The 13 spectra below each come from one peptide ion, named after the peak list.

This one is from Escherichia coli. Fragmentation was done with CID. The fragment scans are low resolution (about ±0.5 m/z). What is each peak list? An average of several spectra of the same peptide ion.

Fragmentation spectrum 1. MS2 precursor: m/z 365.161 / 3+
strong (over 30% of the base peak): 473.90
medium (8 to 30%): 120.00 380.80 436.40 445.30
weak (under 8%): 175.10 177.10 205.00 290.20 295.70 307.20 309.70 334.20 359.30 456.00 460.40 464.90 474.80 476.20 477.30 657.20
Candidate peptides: {"FGEFHGEDR": "99%"}
Share of listed intensity explained: 92%; From protein: dTDP-4-amino-4,6-dideoxygalactose transaminase (wecE, P27833)
Ion assignments:
290.20,y2
476.20,y4
307.20,y5^2+
380.80,y6^2+
445.30,y7^2+
473.90,y8^2+
205.00,b2
309.70,b5^2+
460.40,b8^2+
436.40,y7-H2O^2+
359.30,prec-H2O^3+
120.00,imm F
477.30,y4 isotope

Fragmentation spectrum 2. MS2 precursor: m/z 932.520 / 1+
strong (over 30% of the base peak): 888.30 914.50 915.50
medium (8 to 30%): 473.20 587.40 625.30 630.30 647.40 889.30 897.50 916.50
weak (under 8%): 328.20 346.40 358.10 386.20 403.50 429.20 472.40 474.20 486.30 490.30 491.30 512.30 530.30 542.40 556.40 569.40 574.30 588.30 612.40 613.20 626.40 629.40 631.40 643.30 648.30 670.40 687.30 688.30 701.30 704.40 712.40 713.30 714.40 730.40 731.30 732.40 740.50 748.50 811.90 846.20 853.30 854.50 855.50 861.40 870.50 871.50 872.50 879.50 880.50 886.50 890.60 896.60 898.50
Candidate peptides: {"ALTPFIDR": "99%"}
Share of listed intensity explained: 27%; From protein: Chaperone protein HtpG (htpG, P0A6Z3)
Ion assignments:
647.40,y5
630.30,y5-NH3
625.30,b6-H2O
914.50,prec-H2O
626.40,b6-H2O isotope
631.40,y5-NH3 isotope
648.30,y5 isotope

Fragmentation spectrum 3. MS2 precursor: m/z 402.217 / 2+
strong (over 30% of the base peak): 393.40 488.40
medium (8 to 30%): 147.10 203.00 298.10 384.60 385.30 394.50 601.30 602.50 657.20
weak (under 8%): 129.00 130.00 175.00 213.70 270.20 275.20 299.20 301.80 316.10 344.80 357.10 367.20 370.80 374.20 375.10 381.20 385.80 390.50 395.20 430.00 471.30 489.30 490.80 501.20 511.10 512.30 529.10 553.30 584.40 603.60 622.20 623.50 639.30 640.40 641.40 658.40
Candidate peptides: {"DSINVQK": "98%"}
Share of listed intensity explained: 65%; From protein: Cell division protein FtsX (ftsX, P0AC30)
Ion assignments:
147.10,y1
275.20,y2
374.20,y3
488.40,y4
601.30,y5
344.80,y6^2+
203.00,b2
316.10,b3
529.10,b5
657.20,b6
130.00,y1-NH3
298.10,b3-H2O
639.30,b6-H2O
175.00,a2
393.40,prec-H2O^2+
489.30,y4 isotope

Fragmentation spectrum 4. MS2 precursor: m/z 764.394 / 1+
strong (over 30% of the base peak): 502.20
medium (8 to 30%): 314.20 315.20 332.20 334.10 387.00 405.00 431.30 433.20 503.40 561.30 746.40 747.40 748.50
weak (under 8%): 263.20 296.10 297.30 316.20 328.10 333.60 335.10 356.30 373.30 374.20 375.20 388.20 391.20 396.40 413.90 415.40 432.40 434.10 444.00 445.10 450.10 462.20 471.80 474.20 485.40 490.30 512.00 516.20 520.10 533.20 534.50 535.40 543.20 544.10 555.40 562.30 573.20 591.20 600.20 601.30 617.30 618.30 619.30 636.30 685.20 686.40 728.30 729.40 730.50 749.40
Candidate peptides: {"FDAVQGK": "99%"}
Share of listed intensity explained: 58%; From protein: Quercetin 2,3-dioxygenase (yhhW, P46852)
Ion assignments:
332.20,y3
431.30,y4
502.20,y5
334.10,b3
433.20,b4
561.30,b5
314.20,y3-H2O
315.20,y3-NH3
746.40,prec-H2O
747.40,prec-NH3
434.10,b4 isotope
503.40,y5 isotope
562.30,b5 isotope

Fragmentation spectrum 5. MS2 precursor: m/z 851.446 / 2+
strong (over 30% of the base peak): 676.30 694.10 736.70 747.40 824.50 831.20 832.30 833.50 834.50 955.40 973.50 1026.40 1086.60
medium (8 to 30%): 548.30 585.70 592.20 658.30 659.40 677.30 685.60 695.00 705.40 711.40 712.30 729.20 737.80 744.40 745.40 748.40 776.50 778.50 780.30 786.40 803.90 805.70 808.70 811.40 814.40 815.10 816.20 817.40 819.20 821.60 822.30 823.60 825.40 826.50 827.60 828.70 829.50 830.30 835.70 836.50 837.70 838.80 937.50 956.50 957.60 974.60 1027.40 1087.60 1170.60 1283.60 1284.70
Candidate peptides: {"C[+57.0215]LQTLLLLAQEEDR": "90%"}
Share of listed intensity explained: 39%; From protein: Ribosomal protein S12 methylthiotransferase accessory factor YcaO (ycaO, P75838)
Ion assignments:
548.30,y4
676.30,y5
747.40,y6
973.50,y8
1086.60,y9
955.40,b8
1026.40,b9
658.30,y5-H2O
711.40,b6-H2O
824.50,b7-H2O
937.50,b8-H2O
1283.60,b11 or y11-NH3
677.30,y5 isotope
748.40,y6 isotope
825.40,b7-H2O isotope
956.50,b8 isotope
974.60,y8 isotope
1027.40,b9 isotope
1087.60,y9 isotope

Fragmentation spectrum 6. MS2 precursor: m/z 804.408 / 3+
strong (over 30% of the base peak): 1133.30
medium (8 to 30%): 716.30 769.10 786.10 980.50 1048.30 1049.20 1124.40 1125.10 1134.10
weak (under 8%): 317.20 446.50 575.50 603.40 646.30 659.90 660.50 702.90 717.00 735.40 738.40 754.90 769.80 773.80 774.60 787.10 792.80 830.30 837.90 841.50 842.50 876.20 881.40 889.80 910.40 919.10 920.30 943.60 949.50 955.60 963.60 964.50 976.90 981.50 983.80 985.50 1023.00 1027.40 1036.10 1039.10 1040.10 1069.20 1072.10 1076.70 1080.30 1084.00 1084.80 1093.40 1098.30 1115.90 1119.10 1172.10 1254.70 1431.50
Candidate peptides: {"GANVTSDKGIIDFLNQYEEAVK": "99%"}
Share of listed intensity explained: 47%; From protein: Periplasmic beta-glucosidase (bglX, P33363)
Ion assignments:
317.20,y3
575.50,y5
738.40,y6
980.50,y8
943.60,b10
659.90,b13^2+
716.30,b14^2+
919.10,b17^2+
1048.30,b19^2+
1133.30,b21^2+
1124.40,b21-H2O^2+ or b21-NH3^2+
981.50,y8 isotope

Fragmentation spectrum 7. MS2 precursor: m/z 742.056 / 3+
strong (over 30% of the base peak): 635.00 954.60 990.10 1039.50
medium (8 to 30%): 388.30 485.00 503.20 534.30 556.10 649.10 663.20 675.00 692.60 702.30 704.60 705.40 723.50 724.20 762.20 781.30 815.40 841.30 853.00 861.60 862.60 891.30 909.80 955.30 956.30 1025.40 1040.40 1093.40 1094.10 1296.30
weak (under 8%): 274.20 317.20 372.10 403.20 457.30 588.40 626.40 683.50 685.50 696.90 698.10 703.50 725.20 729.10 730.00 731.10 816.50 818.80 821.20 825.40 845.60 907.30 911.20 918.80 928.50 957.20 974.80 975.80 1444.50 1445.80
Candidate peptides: {"E[-18.0106]M[+15.9949]LIADGIDPNELLNSLAAVK": "99%"}
Share of listed intensity explained: 53%; From protein: DNA-binding protein H-NS (hns, P0ACF8)
Ion assignments:
317.20,y3
388.30,y4
588.40,y6
702.30,y7
815.40,y8
928.50,y9
635.00,y12^2+
692.60,y13^2+
372.10,b3
485.00,b4
556.10,b5
841.30,b8
956.30,b9
649.10,b12^2+
762.20,b14^2+
818.80,b15^2+
954.60,b18^2+
990.10,b19^2+
1039.50,b20^2+
909.80,b17-H2O^2+
816.50,y8 isotope
957.20,b9 isotope

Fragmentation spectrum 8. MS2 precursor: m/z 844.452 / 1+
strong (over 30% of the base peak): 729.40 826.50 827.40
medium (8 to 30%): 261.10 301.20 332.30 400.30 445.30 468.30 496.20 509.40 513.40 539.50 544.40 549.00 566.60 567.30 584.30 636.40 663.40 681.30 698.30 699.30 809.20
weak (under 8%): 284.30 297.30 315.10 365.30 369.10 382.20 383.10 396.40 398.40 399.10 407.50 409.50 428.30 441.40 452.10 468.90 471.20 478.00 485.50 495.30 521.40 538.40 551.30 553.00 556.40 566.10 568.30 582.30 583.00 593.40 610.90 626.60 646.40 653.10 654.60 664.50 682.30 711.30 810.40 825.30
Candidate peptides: {"DGQVLANK": "99%"}
Share of listed intensity explained: 51%; From protein: Multidrug export protein EmrA (emrA, P27303)
Ion assignments:
261.10,y2
332.30,y3
445.30,y4
544.40,y5
729.40,y7
301.20,b3
400.30,b4
513.40,b5
584.30,b6
698.30,b7
826.50,prec-H2O
827.40,prec-NH3

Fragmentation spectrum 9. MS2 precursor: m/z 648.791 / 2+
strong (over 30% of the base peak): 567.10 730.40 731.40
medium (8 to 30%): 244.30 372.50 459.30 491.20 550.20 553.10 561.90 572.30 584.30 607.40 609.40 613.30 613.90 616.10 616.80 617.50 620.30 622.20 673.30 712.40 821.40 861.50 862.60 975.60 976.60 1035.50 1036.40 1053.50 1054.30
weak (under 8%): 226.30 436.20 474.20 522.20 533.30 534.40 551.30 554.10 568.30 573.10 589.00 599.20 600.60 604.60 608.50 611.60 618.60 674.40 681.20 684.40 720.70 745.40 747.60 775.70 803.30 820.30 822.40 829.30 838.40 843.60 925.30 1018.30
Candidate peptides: {"ACM[+15.9949]NMGTLSGAPK": "99%"}
Share of listed intensity explained: 64%; From protein: Anthranilate synthase component 1 (trpE, P00895)
Ion assignments:
244.30,y2
372.50,y4
459.30,y5
572.30,y6
673.30,y7
730.40,y8
861.50,y9
975.60,y10
561.90,y11^2+
613.30,y12^2+
436.20,b4
567.10,b5
838.40,b8
925.30,b9
1053.50,b11
226.30,y2-H2O
712.40,y8-H2O
843.60,y9-H2O
550.20,b5-NH3
820.30,b8-H2O
821.40,b8-NH3
1035.50,b11-H2O
551.30,b5-NH3 isotope
674.40,y7 isotope
731.40,y8 isotope
822.40,b8-NH3 isotope
862.60,y9 isotope
976.60,y10 isotope
1054.30,b11 isotope

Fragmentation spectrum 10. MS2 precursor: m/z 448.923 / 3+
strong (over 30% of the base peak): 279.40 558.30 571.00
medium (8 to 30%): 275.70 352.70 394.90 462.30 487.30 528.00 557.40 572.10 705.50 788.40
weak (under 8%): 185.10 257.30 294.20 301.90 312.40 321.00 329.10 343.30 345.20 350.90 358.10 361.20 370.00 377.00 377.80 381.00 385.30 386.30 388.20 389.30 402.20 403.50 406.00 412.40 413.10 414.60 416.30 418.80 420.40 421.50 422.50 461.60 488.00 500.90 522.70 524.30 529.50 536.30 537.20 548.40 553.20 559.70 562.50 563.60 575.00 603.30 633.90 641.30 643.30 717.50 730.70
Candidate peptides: {"ALGGLDIM[+15.9949]ALVAGK": "90%"}
Share of listed intensity explained: 35%; From protein: Uncharacterized oxidoreductase YghA (yghA, P0AG84)
Ion assignments:
487.30,y5
558.30,y6
705.50,y7
185.10,b2
571.00,b12^2+

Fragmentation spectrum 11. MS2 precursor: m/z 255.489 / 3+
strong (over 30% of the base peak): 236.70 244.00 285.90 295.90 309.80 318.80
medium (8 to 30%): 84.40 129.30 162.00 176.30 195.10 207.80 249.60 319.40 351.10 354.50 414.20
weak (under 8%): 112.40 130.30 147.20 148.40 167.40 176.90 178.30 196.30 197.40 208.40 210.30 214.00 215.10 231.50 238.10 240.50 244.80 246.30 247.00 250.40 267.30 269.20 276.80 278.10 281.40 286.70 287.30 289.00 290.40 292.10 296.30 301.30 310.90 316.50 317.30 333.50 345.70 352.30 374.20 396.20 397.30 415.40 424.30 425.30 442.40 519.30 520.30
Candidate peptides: {"GHRPAVK": "99%"}
Share of listed intensity explained: 47%; From protein: Glutamine synthetase (glnA, P0A9C5)
Ion assignments:
147.20,y1
246.30,y2
317.30,y3
414.20,y4
207.80,y4^2+
285.90,y5^2+
354.50,y6^2+
236.70,y6^3+
195.10,b2
351.10,b3
176.30,b3^2+
519.30,b5
309.80,b6^2+
249.60,prec-H2O^3+
352.30,b3 isotope
415.40,y4 isotope
520.30,b5 isotope

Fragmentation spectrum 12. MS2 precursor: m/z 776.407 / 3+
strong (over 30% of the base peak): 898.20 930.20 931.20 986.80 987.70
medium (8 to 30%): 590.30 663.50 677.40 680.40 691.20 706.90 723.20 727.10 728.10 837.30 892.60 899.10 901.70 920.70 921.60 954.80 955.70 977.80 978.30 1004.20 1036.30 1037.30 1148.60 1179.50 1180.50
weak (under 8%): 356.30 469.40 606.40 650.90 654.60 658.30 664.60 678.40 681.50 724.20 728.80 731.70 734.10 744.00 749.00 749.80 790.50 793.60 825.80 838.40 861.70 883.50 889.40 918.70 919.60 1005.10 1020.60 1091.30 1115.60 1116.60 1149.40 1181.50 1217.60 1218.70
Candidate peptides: {"AGQVLGELDHKPYEIALM[+15.9949]QAK": "99%"}
Share of listed intensity explained: 50%; From protein: UPF0194 membrane protein YbhG (ybhG, P75777)
Ion assignments:
606.40,y5
677.40,y6
790.50,y7
919.60,y8
1179.50,y10
590.30,y10^2+
654.60,y11^2+
723.20,y12^2+
837.30,y14^2+
901.70,y15^2+
930.20,y16^2+
986.80,y17^2+
1036.30,y18^2+
691.20,y18^3+
356.30,b4
469.40,b5
883.50,b9
1020.60,b10
1148.60,b11
861.70,b16^2+
892.60,y15-H2O^2+
678.40,y6 isotope
1149.40,b11 isotope
1180.50,y10 isotope

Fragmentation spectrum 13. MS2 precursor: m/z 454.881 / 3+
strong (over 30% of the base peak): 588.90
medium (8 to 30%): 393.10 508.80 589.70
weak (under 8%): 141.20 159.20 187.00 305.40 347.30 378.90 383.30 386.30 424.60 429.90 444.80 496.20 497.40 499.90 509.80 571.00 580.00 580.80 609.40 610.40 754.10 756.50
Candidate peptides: {"GEC[+57.0215]EMFIIHAR": "99%"}
Share of listed intensity explained: 87%; From protein: tRNA-dihydrouridine(20/20a) synthase (dusA, P32695)
Ion assignments:
383.30,y3
496.20,y4
609.40,y5
305.40,y5^2+
756.50,y6
378.90,y6^2+
508.80,y8^2+
588.90,y9^2+
393.10,y9^3+
187.00,b2
347.30,b3
499.90,y8-H2O^2+
580.00,y9-H2O^2+
497.40,y4 isotope